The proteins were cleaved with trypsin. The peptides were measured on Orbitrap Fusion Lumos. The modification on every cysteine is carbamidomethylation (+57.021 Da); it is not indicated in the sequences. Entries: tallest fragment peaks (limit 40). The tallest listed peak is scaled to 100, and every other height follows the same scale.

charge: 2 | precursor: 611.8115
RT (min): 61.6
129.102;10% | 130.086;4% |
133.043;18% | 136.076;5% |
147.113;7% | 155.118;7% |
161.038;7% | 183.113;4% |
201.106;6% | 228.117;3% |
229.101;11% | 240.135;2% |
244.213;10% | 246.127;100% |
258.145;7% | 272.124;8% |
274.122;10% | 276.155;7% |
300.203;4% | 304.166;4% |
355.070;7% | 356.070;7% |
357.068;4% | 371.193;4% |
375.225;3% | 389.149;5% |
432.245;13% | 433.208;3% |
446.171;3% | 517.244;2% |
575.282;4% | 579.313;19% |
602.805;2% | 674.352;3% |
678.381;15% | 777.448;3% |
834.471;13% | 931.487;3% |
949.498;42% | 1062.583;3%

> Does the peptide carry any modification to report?
No.

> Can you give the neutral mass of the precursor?
Multiplying (m/z − 1.00728) by 2 gives a neutral mass of 1221.608 Da.

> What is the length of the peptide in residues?
11 amino acid residues.

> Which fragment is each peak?
147.113 y1 | 276.155 y2 | 375.225 y3 | 432.245 y4 | 579.313 y5 | 678.381 y6 | 777.448 y7 | 834.471 y8 | 949.498 y9 | 1062.583 y10 | 274.122 b2 | 389.149 b3 | 446.171 b4 | 129.102 y1-18 | 130.086 y1-17 | 258.145 y2-18 | 931.487 y9-18 | 133.043 a1 | 246.127 a2 | 602.805 precursor-18^2+ | 272.124 DGV internal | 304.166 VFG internal | 371.193 DGVV internal | 433.208 FGVE internal

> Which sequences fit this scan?
CIDGVVFGVEK (confidence 99%)

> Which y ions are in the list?
y1, y2, y3, y4, y5, y6, y7, y8, y9 and y10.